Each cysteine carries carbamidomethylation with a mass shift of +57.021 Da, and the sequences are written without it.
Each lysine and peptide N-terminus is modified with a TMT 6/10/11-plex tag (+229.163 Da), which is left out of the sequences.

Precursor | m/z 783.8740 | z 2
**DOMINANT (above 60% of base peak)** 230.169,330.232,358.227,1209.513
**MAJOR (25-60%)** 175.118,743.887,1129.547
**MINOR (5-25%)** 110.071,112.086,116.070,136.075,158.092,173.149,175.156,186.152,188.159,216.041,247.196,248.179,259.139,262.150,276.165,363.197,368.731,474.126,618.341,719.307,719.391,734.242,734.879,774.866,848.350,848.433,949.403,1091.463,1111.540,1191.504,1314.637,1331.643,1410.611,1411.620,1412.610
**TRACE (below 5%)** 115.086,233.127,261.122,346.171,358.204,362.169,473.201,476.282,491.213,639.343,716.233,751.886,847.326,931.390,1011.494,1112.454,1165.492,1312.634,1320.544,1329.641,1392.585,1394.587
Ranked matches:
  QPYTEY[Phospho]ISTR: firm, 99%
Mods: phosphorylation on Y6
Monoisotopic mass: 1565.7330 Da
Intensity explained: 70%
Bond coverage: 9 of 9
From protein: Long flagella protein LF4 (LF4, Q7X678)
Protein positions: 156-165
Measured neutral mass: 1565.733 Da
Stretches of unproven order: none
Peak assignments:
- 358.227: b1
- 230.169: intact tag
- 330.232: a1
- 1209.513: y9
- 175.118: y1
- 848.433: b5
- 1191.504: y9-H2O
- 276.165: y2
- 216.041: Y(ph) immonium
- 158.092: y1-NH3
- 363.197: y3
- 1091.463: b6
- 949.403: y7
- 734.242: int. PYTEY[Phospho]
- 618.341: b3
- 719.307: y5
- 734.879: parent-H3PO4(2+)
- 474.126: int. TEY[Phospho]
- 136.075: Y immonium
- 774.866: parent-H2O(2+)
- 719.391: b4
- 112.086: R-NH3 immonium
- 848.350: y6
- 259.139: y2-NH3
- 346.171: y3-NH3
- 362.169: int. PYT
- 1112.454: y8
- 847.326: int. PYTEY[Phospho]I
- 233.127: int. PY-CO
- 261.122: int. PY
- 491.213: int. PYTE
- 476.282: y4
- 931.390: y7-H2O

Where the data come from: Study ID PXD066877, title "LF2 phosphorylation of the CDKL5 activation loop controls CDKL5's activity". Sample organism: Chlamydomonas reinhardtii. Experimental condition: method: TMT 6-plex, Q Exactive Plus. Proteolysis: trypsin. MS2 fragmentation method: HCD.